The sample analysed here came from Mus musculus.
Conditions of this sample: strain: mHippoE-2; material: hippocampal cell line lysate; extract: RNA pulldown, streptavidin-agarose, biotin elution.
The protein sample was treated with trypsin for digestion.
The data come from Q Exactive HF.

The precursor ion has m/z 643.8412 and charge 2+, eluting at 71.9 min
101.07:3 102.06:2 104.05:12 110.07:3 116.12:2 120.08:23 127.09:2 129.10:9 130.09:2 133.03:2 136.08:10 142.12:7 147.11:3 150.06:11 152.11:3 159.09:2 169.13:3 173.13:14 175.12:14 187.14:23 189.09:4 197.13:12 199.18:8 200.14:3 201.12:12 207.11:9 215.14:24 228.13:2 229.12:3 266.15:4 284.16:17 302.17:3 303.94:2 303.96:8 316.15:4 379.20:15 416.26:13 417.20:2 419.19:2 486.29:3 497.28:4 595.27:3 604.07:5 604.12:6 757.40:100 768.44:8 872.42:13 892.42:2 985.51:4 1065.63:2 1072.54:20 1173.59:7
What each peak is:
175.12,y1 +R
757.40,y6
379.20,y6++
872.42,y7 +D
985.51,y8 +L
1072.54,y9 +S
1173.59,y10 +T
215.14,b2 +LT
302.17,b3 +S
197.13,b2-H2O
284.16,b3-H2O
187.14,a2
173.13,int SL-CO
189.09,int TS
201.12,int SL
229.12,int LD
316.15,int SLD
417.20,int TSLD
102.06,immonium E
159.09,immonium W
Sequence: LTSLDPGWLER, probability 99%
PTMs: none
Chemical formula: C58H91N15O18
Cleavages seen: 6 of 10
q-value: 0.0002
Species: Mus musculus
Measured neutral mass: 1285.668 Da